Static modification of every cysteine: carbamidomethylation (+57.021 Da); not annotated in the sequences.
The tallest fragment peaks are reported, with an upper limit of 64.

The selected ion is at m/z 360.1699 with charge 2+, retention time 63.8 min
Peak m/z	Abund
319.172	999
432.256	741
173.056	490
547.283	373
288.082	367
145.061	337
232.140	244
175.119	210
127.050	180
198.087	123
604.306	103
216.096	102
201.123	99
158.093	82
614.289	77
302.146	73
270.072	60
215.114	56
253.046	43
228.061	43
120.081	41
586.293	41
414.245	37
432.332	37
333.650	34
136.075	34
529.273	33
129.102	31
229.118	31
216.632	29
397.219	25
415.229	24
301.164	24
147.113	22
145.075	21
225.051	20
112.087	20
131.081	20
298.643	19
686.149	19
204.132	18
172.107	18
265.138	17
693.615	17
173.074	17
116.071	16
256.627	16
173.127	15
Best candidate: DGDLSGR
Confidence in the match: firm
Modifications: none
Calculated mass: 718.3246 Da
Protein match: Creatine kinase B-type (Ckb, Q04447)
Residues: 166-172
Protein's organism: Mus musculus
Measured neutral mass: 718.325 Da
Cleavage: one end was not made by the enzyme
Peak annotations:
mz,ion
319.17,y(3)
432.26,y(4)
173.06,b(2)
547.28,y(5)
288.08,b(3)
145.06,a(2)
232.14,y(2)
175.12,y(1)
604.31,y(6)
201.12,LS internal
158.09,y(1)-NH3
302.15,y(3)-NH3
270.07,b(3)-H2O
215.11,y(2)-NH3
586.29,y(6)-H2O
414.25,y(4)-H2O
529.27,y(5)-H2O
229.12,DL internal
216.63,y(4)^2
415.23,y(4)-NH3
301.16,y(3)-H2O
112.09,imm(R-NH3)
265.14,y(5)-H2O^2
173.13,LS-CO internal

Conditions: The study's record names Homo sapiens and Mus musculus. Experimental condition: strain: C57BL/6; material: cerebellum; genotype: Sacs knockout; extract: whole tissue lysate (8 M urea); method: Orbitrap Exploris 480. Peptides were generated by digestion with trypsin. Fragmentation was carried out by HCD.